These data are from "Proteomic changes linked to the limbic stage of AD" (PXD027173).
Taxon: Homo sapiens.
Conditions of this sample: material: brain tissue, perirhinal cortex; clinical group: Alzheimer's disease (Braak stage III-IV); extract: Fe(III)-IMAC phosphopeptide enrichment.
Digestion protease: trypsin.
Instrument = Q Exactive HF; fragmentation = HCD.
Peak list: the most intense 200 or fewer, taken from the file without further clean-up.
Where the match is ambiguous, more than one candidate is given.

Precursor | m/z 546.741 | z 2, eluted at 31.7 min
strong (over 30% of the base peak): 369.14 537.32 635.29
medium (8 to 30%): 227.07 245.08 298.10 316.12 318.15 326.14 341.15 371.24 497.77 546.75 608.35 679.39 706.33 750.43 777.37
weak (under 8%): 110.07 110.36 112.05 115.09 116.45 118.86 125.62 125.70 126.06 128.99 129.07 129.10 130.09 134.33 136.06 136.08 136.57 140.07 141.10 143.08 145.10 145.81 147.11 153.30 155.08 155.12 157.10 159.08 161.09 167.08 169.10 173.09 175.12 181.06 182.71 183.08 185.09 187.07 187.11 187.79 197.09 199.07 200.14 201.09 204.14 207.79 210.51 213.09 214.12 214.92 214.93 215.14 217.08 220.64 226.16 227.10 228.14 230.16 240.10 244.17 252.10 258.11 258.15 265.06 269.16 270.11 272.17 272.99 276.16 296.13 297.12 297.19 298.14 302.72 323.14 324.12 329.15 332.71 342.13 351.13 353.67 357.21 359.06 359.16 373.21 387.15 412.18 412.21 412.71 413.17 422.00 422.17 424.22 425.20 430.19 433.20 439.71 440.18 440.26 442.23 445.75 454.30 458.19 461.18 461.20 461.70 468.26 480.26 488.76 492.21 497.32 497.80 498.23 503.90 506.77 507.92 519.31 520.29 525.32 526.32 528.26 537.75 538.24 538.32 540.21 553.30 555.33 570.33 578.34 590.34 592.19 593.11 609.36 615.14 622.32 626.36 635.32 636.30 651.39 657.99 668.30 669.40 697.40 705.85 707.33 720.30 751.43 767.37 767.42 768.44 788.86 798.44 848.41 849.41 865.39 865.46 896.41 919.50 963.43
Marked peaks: 147.11 y1 +K; 498.23 y4 +AS(+79.97)I; 635.29 y5 +H; 318.15 y5²⁺; 706.33 y6 +A; 353.67 y6²⁺; 963.43 y9 +AGE; 201.09 b2 +EA; 258.11 b3 +G; 387.15 b4 +E; 458.19 b5 +A; 129.10 y1-H2O; 130.09 y1-NH3; 537.32 y5-H3PO4; 269.16 y5-H3PO4²⁺; 608.35 y6-H3PO4; 865.46 y9-H3PO4; 183.08 b2-H2O; 240.10 b3-H2O; 369.14 b4-H2O; 440.18 b5-H2O; 173.09 a2; 359.16 a4; 430.19 a5; 129.07 internal AG; 159.08 internal GE-CO; 187.07 internal GE; 329.15 internal AGEA; 110.07 imm. H; 538.32 y5-H3PO4+i; 609.36 y6-H3PO4+i; 636.30 y5+i; 707.33 y6+i
Potential peptides:
1) EAGEAHAS(+79.97)IK	secure, 99%
Chemical formula: C42H70N13O19P
Share of listed intensity explained: 42%
Source protein: Myosin-binding protein C, slow-type (MYBPC1, Q00872)
Specificity: one end was not made by the enzyme
Order taken from the database: A7-I9